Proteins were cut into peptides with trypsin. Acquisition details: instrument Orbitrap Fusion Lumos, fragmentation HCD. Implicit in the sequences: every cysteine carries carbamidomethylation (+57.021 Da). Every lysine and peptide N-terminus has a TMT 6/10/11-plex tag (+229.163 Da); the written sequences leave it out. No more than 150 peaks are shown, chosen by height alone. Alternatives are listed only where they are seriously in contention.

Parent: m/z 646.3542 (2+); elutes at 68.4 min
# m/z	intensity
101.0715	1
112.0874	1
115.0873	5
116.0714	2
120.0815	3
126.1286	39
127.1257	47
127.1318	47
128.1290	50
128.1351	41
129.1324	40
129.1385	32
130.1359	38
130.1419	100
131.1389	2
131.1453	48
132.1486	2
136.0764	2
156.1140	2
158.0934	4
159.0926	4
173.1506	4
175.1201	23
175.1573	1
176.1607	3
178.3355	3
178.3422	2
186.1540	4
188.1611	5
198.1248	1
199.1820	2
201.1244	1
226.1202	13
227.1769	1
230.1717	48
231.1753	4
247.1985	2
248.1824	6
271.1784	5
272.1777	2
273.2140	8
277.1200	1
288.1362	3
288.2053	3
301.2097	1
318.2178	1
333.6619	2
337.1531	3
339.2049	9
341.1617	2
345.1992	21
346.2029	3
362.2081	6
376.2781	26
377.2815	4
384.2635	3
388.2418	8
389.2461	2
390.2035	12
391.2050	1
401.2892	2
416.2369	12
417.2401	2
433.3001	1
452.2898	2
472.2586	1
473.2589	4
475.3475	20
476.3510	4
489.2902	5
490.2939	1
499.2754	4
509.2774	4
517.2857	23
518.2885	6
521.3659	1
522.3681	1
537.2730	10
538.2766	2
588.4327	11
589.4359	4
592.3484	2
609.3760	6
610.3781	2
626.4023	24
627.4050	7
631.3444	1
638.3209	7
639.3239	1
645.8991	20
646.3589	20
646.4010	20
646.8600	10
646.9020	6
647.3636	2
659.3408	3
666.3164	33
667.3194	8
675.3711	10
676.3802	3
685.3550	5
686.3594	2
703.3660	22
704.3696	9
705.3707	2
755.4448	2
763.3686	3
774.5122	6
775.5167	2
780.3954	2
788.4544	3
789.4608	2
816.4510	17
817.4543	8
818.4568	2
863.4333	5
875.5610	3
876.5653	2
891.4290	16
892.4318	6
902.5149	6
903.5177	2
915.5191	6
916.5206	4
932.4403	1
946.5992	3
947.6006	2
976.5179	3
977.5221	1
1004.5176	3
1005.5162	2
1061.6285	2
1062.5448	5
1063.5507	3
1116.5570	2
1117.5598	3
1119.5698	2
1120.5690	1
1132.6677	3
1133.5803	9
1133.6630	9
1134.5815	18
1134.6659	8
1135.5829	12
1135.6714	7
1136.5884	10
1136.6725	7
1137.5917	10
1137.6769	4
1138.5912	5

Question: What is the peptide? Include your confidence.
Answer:
1) CFEPQLLR (prob. 0.99)

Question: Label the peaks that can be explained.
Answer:
101.0715: immonium Q
112.0874: immonium R-NH3
120.0815: immonium F
126.1286: reporter
127.1257: reporter
127.1318: reporter
128.1290: reporter
128.1351: reporter
129.1324: reporter
129.1385: reporter
130.1359: reporter
130.1419: reporter
131.1389: reporter
131.1453: reporter
132.1486: reporter isotope
158.0934: y(1)-NH3
175.1201: y(1)
230.1717: intact tag
231.1753: intact tag isotope
271.1784: y(2)-NH3
288.2053: y(2)
339.2049: int(PQL)
362.2081: a(1)
384.2635: y(3)-NH3
390.2035: b(1)
391.2050: b(1) isotope
401.2892: y(3)
452.2898: int(PQLL)
509.2774: a(2)
537.2730: b(2)
538.2766: b(2) isotope
609.3760: y(5)-NH3
610.3781: y(5)-NH3 isotope
626.4023: y(5)
627.4050: y(5) isotope
638.3209: a(3)
639.3239: a(3) isotope
646.3589: precursor++
646.8600: precursor++ isotope
647.3636: precursor++ 2nd isotope
666.3164: b(3)
667.3194: b(3) isotope
755.4448: y(6)
763.3686: b(4)
863.4333: a(5)
891.4290: b(5)
892.4318: b(5) isotope
902.5149: y(7)
903.5177: y(7) isotope
976.5179: a(6)
977.5221: a(6) isotope
1004.5176: b(6)
1005.5162: b(6) isotope

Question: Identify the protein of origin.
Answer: Coagulation factor XII (F12, P00748, Homo sapiens), residues 135 to 142.

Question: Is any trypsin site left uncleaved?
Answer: It has none.

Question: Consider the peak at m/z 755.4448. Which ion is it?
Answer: Peak at m/z 755.4448, assigned y(6): the last 6 residues (EPQLLR), charge 1+.